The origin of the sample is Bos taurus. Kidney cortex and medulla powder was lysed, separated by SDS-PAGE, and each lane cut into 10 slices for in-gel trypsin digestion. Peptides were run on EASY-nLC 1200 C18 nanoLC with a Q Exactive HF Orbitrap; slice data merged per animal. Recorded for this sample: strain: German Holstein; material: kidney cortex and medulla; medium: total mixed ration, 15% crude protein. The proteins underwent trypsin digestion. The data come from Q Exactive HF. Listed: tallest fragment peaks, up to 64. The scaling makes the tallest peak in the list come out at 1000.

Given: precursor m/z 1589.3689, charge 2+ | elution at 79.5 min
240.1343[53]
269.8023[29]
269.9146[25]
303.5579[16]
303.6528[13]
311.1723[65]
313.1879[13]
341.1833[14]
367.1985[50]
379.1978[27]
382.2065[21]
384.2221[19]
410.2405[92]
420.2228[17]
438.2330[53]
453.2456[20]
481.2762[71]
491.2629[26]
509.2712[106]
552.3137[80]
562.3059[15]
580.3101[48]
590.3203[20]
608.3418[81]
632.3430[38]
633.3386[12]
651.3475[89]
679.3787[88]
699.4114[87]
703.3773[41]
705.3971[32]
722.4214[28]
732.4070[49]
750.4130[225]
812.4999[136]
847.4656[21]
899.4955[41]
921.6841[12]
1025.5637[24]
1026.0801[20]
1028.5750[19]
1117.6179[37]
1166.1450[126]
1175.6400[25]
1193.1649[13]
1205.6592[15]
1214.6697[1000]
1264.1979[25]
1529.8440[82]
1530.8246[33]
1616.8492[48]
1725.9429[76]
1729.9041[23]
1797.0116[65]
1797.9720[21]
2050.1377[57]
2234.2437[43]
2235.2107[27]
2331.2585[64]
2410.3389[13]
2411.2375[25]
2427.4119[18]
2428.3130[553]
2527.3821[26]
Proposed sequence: AAPTPAAAVPPPSPGVAPVPTGVFTDIPISNIR
Chance of being right: 99%
Modifications: none | Elemental formula: C146H233N37O42 | Protein match: Dihydrolipoyllysine-residue acetyltransferase component of pyruvate dehydrogenase complex (DLAT, P11180) | Neutral mass: 3176.723 Da
Peak assignments:
699.4114,y6
812.4999,y7
1028.5750,y9
1175.6400,y10
1529.8440,y14
1725.9429,y16
1797.0116,y17
2050.1377,y20
1025.5637,y20^2+
2234.2437,y22
1117.6179,y22^2+
2331.2585,y23
1166.1450,y23^2+
2428.3130,y24
1214.6697,y24^2+
2527.3821,y25
1264.1979,y25^2+
240.1343,b3
341.1833,b4
438.2330,b5
509.2712,b6
580.3101,b7
651.3475,b8
750.4130,b9
847.4656,b10
2410.3389,y24-H2O
1205.6592,y24-H2O^2+
420.2228,b5-H2O
491.2629,b6-H2O
562.3059,b7-H2O
633.3386,b8-H2O
732.4070,b9-H2O
313.1879,a4
410.2405,a5
481.2762,a6
552.3137,a7
722.4214,a9
311.1723,int PAAA
367.1985,int APTP
379.1978,int PPPS